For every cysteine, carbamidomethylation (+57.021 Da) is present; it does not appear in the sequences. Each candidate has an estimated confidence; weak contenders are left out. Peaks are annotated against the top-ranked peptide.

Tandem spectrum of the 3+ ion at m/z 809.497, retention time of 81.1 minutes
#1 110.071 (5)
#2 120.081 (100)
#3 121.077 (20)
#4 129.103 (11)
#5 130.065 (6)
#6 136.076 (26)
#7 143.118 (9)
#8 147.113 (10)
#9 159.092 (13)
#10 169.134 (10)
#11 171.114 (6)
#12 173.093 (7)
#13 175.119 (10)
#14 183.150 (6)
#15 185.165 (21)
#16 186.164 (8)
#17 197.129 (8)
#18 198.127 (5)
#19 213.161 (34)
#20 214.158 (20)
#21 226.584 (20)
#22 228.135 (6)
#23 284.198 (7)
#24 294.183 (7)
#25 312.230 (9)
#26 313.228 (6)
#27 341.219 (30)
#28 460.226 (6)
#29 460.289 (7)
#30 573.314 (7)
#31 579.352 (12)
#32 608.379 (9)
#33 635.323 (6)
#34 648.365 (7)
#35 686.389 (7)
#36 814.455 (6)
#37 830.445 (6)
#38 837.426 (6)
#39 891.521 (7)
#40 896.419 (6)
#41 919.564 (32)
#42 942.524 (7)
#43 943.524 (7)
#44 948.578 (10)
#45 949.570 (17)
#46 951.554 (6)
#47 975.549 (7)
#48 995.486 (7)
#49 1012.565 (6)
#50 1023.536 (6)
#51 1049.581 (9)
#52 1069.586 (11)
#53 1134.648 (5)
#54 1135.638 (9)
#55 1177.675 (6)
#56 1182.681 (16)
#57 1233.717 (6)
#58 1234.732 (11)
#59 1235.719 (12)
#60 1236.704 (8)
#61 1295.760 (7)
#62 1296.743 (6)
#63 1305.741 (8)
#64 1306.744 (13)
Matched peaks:
mz,ion
129.103,y1-H2O
143.118,a2
147.113,y1
171.114,b2
284.198,b3
294.183,int(VPP)
341.219,b4
460.289,y9 2+
579.352,int(PTLPAV)
608.379,y6
919.564,y9
949.570,b19-H2O 2+
1012.565,b10
1069.586,b11
1182.681,b12
1295.760,b13
Possible peptides:
* VAIGSLLKDDGILVIPTLPAVPPK [90%]
Modifications: none; Share of listed intensity explained: 27%; Bond coverage: 10 of 23; Observed mass: 2425.469 Da

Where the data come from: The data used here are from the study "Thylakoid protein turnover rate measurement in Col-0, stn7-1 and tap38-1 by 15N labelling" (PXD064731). The biological material was derived from Arabidopsis thaliana. Sample conditions: strain: Col-0; genotype: wild type; treatment: 15N metabolic labelling. Proteins were digested with trypsin. The peptide ions were fragmented by HCD; the mass spectrometer was Orbitrap Exploris 240.